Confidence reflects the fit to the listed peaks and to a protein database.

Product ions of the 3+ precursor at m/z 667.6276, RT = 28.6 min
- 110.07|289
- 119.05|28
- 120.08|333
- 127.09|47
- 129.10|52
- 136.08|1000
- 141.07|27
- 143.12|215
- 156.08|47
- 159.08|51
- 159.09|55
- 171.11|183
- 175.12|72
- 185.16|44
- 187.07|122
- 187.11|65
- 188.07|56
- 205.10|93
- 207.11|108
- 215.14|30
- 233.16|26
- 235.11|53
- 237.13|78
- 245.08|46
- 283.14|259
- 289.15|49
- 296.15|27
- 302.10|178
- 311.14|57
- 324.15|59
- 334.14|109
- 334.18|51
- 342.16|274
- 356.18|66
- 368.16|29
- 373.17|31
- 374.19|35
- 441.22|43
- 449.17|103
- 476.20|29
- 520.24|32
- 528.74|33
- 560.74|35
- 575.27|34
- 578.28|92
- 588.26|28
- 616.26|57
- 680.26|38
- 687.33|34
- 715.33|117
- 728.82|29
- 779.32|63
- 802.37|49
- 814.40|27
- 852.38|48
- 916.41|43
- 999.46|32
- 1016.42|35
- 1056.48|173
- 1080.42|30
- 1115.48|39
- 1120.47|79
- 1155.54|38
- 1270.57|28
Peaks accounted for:
205.10 y1 +W
342.16 y2 +H
441.22 y3 +V
578.28 y4 +H
802.37 y6 +SH
916.41 y7 +N
1120.47 y9 +GM(ox)
560.74 y9^2+
171.11 b2 +VA
334.18 b3 +Y
324.15 y2-H2O
999.46 y8-CH4SO
1056.48 y9-CH4SO
528.74 y9-CH4SO^2+
1155.54 y10-CH4SO
1270.57 y11-CH4SO
143.12 a2
159.08 internal-GE-CO
187.07 internal-GE
207.11 internal-AY-CO
235.11 internal-AY
237.13 internal-HV
245.08 internal-ED
283.14 internal-YF-CO
302.10 internal-GED
311.14 internal-YF
334.14 internal-FGE
368.16 internal-YFG
374.19 internal-HHV
449.17 internal-FGED
476.20 internal-NSHH
110.07 immonium H
120.08 immonium F
136.08 immonium Y
159.09 immonium W
Likeliest peptide: VAYFGEDVGM(ox)NSHHVHW, probability 99%
Calculated mass: 1999.8635 Da
Precursor mass error: -1.3 ppm
Explained intensity: 78%
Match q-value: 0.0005
Organism: Scylla paramamosain
Observed mass: 1999.861 Da
Stretches of unproven order: V1-A2, F4-V8, G9-M10, S12-H13

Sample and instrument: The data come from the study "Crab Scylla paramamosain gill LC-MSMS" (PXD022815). Sample from Scylla paramamosain. The digest was prepared with trypsin. Fragment spectra were generated by HCD and measured on Orbitrap Fusion Lumos.